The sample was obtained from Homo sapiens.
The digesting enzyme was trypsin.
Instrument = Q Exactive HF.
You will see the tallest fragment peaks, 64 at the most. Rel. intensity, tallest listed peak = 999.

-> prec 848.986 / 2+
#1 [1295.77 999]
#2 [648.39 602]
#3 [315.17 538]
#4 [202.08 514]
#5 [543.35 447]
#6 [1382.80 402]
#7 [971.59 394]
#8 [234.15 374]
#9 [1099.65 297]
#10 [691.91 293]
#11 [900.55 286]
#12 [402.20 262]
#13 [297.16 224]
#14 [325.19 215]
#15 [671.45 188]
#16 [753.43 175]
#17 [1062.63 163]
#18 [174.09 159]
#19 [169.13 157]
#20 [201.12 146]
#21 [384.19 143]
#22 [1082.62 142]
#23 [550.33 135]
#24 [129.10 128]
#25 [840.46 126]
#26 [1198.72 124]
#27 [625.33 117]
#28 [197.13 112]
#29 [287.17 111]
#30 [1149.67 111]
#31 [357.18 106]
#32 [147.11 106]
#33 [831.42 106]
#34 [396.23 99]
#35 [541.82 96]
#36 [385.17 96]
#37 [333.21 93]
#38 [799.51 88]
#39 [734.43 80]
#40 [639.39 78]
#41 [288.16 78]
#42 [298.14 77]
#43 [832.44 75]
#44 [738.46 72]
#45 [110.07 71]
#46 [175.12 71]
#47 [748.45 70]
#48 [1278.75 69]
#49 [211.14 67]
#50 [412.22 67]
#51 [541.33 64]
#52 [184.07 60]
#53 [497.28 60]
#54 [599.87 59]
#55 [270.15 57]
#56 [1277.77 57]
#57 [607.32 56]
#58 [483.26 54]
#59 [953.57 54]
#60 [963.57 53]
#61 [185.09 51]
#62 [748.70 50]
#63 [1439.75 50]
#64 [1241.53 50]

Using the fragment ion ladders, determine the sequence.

The precursor's neutral mass is 1695.957 Da, given m/z 848.986 and charge 2+.

With water plus a proton (19.018) as the starting point, the y ladder from the C-terminus reads:
y1 147.11: +128.09 = K
y2 234.15: +87.04 = S
y3 333.21: +99.06 = V
y5 543.35: +210.14 = maybe L/I + P; order not shown
y6 671.45: +128.10 = K
y7 799.51: +128.06 = Q
y8 900.55: +101.04 = T
y9 971.59: +71.04 = A
y10 1099.65: +128.06 = Q
y11 1198.72: +99.07 = V
y12 1295.77: +97.05 = P
y13 1382.80: +87.03 = S
Between the last y ion and the whole peptide (MH+): 314.16 = maybe K + W; order not shown

The b ions, taken from the N-terminus, build up from a proton (1.007):
b2 202.08: +201.07 = maybe N + S; order not shown
b3 315.17: +113.09 = L/I
b4 402.20: +87.03 = S

Reading, N- to C-terminus: {201.07}LSPVQATQK{210.14}VSK (unresolved stretches are given as masses). Leu and Ile weigh the same, so both are written L.

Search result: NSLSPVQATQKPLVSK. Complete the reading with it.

Gap 201.07 -> NS (201.075)
Gap 210.14 -> PL (210.137)
The peptide's calculated mass is 1695.952 Da.

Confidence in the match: 0.99
Matched peaks: {"y1-H2O": 129.10, "y1": 147.11, "internal PV-CO": 169.13, "a2": 174.09, "b2-H2O": 184.07, "internal SP": 185.09, "internal PV": 197.13, "internal SL": 201.12, "b2": 202.08, "internal PL": 211.14, "y2": 234.15, "internal SLS-H2O": 270.15, "a3": 287.17, "internal SLS": 288.16, "b3-H2O": 297.16, "b3-NH3": 298.14, "b3": 315.17, "internal PVQ": 325.19, "y3": 333.21, "b4-H2O": 384.19, "b4-NH3": 385.17, "internal PVQA": 396.23, "b4": 402.20, "internal SPVQ": 412.22, "internal PVQAT": 497.28, "y10-H2O++": 541.33, "y10-NH3++": 541.82, "y5": 543.35, "y10++": 550.33, "y11++": 599.87, "internal PVQATQ": 625.33, "y12-H2O++": 639.39, "y12++": 648.39, "y6": 671.45, "y13++": 691.91, "y14++": 748.45, "y7": 799.51, "parent-NH3++": 840.46, "y8": 900.55, "y9": 971.59, "y10-NH3": 1082.62, "y10": 1099.65, "y11": 1198.72, "y12-NH3": 1278.75, "y12": 1295.77, "y13": 1382.80}